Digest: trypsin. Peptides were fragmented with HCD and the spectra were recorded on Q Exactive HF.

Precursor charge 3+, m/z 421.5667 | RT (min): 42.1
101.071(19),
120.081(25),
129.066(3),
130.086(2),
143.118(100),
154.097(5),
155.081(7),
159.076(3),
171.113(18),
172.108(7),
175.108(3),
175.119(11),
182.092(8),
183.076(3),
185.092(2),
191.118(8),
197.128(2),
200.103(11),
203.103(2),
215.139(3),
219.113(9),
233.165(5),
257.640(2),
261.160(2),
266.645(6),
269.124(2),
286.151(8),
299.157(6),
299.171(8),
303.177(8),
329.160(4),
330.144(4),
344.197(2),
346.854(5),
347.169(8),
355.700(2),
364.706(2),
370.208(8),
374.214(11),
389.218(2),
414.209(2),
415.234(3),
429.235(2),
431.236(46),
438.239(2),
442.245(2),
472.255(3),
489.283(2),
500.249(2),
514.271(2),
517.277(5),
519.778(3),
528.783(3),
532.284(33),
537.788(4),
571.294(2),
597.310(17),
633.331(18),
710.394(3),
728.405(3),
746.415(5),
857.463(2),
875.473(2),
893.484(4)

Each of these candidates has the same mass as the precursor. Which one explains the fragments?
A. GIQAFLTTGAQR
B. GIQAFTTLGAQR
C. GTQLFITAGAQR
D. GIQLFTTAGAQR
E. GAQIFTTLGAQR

A. b and y ions matched to peaks: 13 for A, 10 for B, 5 for C, 6 for D and 9 for E.

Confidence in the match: secure
Fragment matches:
143.118	a2
431.236	y4
532.284	y5
120.081	F immonium
101.071	Q immonium
633.331	y6
171.113	b2
200.103	internal-QA
175.119	y1
374.214	y3
219.113	internal-AF
370.208	b4
347.169	internal-QAF
286.151	y2-NH3
299.171	b3
191.118	internal-AF-CO
303.177	y2
172.108	internal-QA-CO
266.645	y5++
746.415	y7
517.277	b5
233.165	internal-FL-CO
893.484	y8
537.788	y10-H2O++
159.076	internal-TG
175.108	internal-TT-CO
129.066	internal-GA
215.139	internal-LT
728.405	y7-H2O
197.128	internal-LT-H2O
414.209	y4-NH3
203.103	internal-TT
489.283	a5
364.706	y7-H2O++
185.092	internal-TT-H2O
875.473	y8-H2O
514.271	y5-H2O
261.160	internal-FL
500.249	b5-NH3
438.239	y8-H2O++
257.640	y5-H2O++